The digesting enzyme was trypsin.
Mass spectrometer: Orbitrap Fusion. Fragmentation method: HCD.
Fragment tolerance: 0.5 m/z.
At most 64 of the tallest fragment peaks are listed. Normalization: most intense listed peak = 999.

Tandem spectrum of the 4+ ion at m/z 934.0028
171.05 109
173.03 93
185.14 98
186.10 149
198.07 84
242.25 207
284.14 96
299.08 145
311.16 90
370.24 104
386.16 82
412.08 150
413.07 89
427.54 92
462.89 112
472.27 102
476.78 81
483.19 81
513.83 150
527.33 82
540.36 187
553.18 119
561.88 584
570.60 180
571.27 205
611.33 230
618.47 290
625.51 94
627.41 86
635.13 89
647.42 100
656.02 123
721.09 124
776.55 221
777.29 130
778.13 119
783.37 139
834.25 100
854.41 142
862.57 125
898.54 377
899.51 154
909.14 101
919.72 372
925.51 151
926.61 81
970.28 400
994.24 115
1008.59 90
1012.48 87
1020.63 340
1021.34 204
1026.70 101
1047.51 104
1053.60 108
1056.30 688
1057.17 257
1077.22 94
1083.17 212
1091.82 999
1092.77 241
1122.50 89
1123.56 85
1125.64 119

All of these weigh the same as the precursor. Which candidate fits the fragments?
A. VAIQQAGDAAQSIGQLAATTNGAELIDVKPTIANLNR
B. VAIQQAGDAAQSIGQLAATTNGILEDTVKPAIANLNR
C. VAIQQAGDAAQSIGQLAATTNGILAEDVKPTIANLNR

Option C, VAIQQAGDAAQSIGQLAATTNGILAEDVKPTIANLNR. b and y ions matched in the spectrum: 21 for A, 21 for B and 23 for C.

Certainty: near certain, 99%
Explained peaks:
b2	171.05
b3	284.14
y9^2	513.83
b5	540.36
b6	611.33
y13^2	721.09
b8	783.37
b9	854.41
y16^2	862.57
y8	898.54
y8 isotope	899.51
y17^2	919.72
b10	925.51
b10 isotope	926.61
y18^2	970.28
y9-H2O	1008.59
y19^2	1020.63
y9	1026.70
b11	1053.60
y20^2	1056.30
y21^2	1091.82
y10	1125.64